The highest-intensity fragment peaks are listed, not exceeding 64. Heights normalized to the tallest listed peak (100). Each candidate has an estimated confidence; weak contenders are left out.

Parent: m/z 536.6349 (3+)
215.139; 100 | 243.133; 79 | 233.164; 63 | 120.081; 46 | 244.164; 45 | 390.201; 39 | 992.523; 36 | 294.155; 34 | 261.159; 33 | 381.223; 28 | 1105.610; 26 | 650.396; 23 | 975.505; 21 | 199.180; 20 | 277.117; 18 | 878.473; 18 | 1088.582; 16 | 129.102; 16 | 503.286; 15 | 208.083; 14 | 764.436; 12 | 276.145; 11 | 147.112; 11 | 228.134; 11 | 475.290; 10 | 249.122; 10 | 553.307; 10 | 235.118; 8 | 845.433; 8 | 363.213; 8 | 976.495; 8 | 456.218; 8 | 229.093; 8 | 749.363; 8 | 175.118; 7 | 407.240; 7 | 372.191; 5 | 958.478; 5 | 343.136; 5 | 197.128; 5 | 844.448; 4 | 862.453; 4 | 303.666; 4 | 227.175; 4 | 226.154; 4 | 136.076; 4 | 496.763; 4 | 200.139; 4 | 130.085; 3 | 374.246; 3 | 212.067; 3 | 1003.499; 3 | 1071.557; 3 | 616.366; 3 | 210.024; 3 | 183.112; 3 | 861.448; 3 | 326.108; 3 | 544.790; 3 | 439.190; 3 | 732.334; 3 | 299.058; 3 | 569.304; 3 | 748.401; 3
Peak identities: 147.112 [y1], 244.164 [y2], 381.223 [y3], 650.396 [y6], 764.436 [y7], 878.473 [y8], 992.523 [y9], 496.763 [y9(2+)], 1105.610 [y10], 553.307 [y10(2+)], 243.133 [b2], 390.201 [b3], 503.286 [b4], 616.366 [b5], 844.448 [b7], 129.102 [y1-H2O], 130.085 [y1-NH3], 226.154 [y2-H2O], 363.213 [y3-H2O], 861.448 [y8-NH3], 975.505 [y9-NH3], 1088.582 [y10-NH3], 544.790 [y10-NH3(2+)], 372.191 [b3-H2O], 215.139 [a2], 475.290 [a4], 199.180 [int(II-CO)], 200.139 [int(IN-CO)], 227.175 [int(II)], 228.134 [int(IN)], 229.093 [int(NN)], 233.164 [int(FI-CO)], 235.118 [int(HP)], 249.122 [int(EF-CO)], 261.159 [int(FI)], 277.117 [int(EF)], 294.155 [int(GVH)], 343.136 [int(NNN)], 407.240 [int(IGVH)], 456.218 [int(INNN)], 120.081 [imm. F]
Assignment: LEFIINNNIGVHPK
Confidence in the match: 99%
Modifications: none | Chemical formula: C74H118N20O20 | Mass error: -0.2 ppm | Bond coverage: 10 of 13 | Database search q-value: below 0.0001 | Neutral mass: 1606.883 Da | Order not fixed by the main ion series: L1-E2, I9-V11

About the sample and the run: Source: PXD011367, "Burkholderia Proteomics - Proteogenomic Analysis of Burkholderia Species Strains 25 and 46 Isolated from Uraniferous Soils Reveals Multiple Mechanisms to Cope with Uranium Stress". The specimen is from Burkholderia sp. H5.7(2011). Sample conditions: strain: SRS-46; genome: SAMN08567954; material: cells; treatment: untreated (no uranium); dose: 0 µM uranium; time: 1 day; medium: 4 M medium with 0.04% yeast extract. The protein sample was treated with trypsin for digestion. Measured on Q Exactive.